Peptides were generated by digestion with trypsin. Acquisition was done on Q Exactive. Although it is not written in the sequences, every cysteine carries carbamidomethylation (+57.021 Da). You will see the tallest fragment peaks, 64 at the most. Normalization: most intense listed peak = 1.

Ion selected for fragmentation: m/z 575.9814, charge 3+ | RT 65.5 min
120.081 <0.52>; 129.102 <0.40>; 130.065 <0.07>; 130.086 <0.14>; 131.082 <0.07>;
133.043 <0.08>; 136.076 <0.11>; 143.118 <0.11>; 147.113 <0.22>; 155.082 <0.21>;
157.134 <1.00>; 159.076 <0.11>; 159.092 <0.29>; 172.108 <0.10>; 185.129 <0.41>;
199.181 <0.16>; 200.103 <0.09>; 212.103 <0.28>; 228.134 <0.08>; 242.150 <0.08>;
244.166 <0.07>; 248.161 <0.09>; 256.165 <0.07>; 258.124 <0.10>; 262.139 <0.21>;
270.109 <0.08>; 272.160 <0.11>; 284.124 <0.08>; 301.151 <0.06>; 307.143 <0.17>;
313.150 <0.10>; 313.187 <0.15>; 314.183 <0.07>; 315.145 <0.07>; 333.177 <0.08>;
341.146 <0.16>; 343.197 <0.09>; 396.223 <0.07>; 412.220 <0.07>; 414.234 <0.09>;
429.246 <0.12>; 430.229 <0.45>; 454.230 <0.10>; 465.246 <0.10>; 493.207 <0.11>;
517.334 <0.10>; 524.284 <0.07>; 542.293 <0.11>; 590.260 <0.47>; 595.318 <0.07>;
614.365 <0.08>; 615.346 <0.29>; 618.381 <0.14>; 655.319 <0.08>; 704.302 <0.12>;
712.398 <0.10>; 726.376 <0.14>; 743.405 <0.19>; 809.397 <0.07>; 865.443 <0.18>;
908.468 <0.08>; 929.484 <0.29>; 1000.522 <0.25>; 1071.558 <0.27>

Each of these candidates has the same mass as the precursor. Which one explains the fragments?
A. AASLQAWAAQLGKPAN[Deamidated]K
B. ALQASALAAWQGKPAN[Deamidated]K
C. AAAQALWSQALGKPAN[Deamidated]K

Answer: B
In terms of matched b and y ions, the counts are 7 for A, 13 for B and 5 for C.

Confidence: 0.99
Ions assigned:
157.134	a2
430.229	y4
185.129	b2
129.102	y1-18
159.092	imm(W)
615.346	y6
929.484	y8
1071.558	y10
1000.522	y9
147.113	y1
262.139	y2
743.405	y7
313.187	b3
130.086	y1-17
726.376	y7-17
272.160	internal SAL
542.293	b6
159.076	internal AS
172.108	internal QA-28
258.124	internal AW
465.246	y8^2
454.230	b5-17
343.197	internal ASAL
200.103	internal QA
333.177	y3
242.150	internal LQ
284.124	internal PAN[Deamidated]
315.145	internal WQ
412.220	y4-18
314.183	internal QGK
256.165	internal ALA
131.082	internal AS-28
524.284	b6-18